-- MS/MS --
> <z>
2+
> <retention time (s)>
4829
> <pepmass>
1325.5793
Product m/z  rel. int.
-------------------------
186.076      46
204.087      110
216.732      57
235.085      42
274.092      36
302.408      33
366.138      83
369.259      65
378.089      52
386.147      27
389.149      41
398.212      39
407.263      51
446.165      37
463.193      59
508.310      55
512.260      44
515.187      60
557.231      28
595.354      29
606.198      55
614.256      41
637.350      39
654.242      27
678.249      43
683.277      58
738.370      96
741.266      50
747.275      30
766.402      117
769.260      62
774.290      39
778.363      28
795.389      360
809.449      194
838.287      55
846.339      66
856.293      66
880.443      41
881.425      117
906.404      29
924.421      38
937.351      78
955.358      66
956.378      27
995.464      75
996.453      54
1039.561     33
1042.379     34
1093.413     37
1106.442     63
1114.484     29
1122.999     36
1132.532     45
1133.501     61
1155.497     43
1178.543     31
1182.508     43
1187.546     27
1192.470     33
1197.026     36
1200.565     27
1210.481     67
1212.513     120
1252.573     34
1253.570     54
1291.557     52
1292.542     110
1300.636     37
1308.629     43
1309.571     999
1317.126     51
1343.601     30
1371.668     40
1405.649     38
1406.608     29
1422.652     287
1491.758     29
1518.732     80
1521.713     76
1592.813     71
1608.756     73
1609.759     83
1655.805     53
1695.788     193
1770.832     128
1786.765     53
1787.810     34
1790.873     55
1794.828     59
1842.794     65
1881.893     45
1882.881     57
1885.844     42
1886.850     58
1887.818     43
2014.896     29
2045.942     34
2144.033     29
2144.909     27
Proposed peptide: DLC(+57.02)GC(+57.02)YSVSSVLPGC(+57.02)AEPWNH(+57.02)GK
Confidence in the match: 0.70
Lower-ranked matches: something else (prob. 0.30)
Peak labels: 398.21 y3 | 512.26 y4 | 795.39 y6 | 924.42 y7 | 995.46 y8 | 1155.50 y9 | 1212.51 y10 | 1309.57 y11 | 1422.65 y12 | 1521.71 y13 | 1608.76 y14 | 1695.79 y15 | 1794.83 y16 | 1881.89 y17 | 389.15 b3 | 446.17 b4 | 606.20 b5 | 769.26 b6 | 856.29 b7 | 955.36 b8 | 1042.38 b9 | 778.36 y6-NH3 | 906.40 y7-H2O | 1291.56 y11-H2O | 1292.54 y11-NH3 | 1405.65 y12-NH3 | 1123.00 y20-NH3++ | 838.29 b7-H2O | 937.35 b8-H2O | 1210.48 b11-H2O | 741.27 a6 | 378.09 C(+57.02)GC(+57.02) internal | 386.15 PGC(+57.02)A internal | 515.19 PGC(+57.02)AE internal | 1609.76 y14 isotope | 1882.88 y17 isotope

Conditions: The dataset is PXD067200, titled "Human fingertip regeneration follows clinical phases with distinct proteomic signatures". Source species: Homo sapiens. Conditions of this sample: material: wound fluid; clinical group: fingertip amputation wound; treatment: silicone finger cap. Proteolytic enzyme: trypsin. Instrument = Q Exactive HF.